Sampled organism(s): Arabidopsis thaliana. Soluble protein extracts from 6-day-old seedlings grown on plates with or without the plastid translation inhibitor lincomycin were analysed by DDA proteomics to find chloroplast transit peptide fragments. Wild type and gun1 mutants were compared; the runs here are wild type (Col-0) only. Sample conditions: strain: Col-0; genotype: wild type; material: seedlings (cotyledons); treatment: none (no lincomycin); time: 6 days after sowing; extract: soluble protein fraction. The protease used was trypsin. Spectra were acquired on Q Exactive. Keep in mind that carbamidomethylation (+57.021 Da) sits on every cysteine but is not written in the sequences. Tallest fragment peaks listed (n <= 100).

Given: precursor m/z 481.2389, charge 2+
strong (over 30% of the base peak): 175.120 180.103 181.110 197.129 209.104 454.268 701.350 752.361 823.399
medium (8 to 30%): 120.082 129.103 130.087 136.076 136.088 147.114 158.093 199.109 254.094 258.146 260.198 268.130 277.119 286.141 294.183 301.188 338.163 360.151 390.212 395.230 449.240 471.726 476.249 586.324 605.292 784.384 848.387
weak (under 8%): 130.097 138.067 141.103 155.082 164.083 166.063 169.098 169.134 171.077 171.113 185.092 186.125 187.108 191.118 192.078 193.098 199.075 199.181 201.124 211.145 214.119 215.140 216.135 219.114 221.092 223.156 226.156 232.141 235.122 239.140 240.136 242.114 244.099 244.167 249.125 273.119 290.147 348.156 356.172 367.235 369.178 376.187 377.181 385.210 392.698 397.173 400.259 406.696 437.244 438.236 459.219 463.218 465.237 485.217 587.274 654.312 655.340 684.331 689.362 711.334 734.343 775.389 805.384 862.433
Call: LM[Oxidation]N[Deamidated]GEVGPK (confidence 90%)
Modified residues: oxidation on M2 and deamidation on N3
Elemental formula: C40H68N10O15S
Calculated mass: 960.4586 Da
Error: +4.8 ppm
Explained intensity: 19%
Cleavages seen: 7 of 8
Precursor neutral mass: 960.463 Da
Order not fixed by the main ion series: G4-E5
Ions assigned: y1-H2O (129.103), y1-NH3 (130.087), y1 (147.114), b2-CH4SO (197.129), y2-H2O (226.156), y2 (244.167), y3 (301.188), b4-CH4SO (369.178), y4 (400.259), precursor-CH4SO 2+ (449.240), y6 (586.324), b7-CH4SO (654.312), y7-NH3 (684.331), y7 (701.350), y8-CH4SO (784.384), y8 (848.387)
Another precursor seems to contribute: HAFEVSDR/2 at m/z 480.73, with y1 (175.120), b2 (209.104), y2 (290.147), b3 (356.172), y3 (377.181), y4 (476.249), b4 (485.217), y5 (605.292), y6 (752.361), y7 (823.399)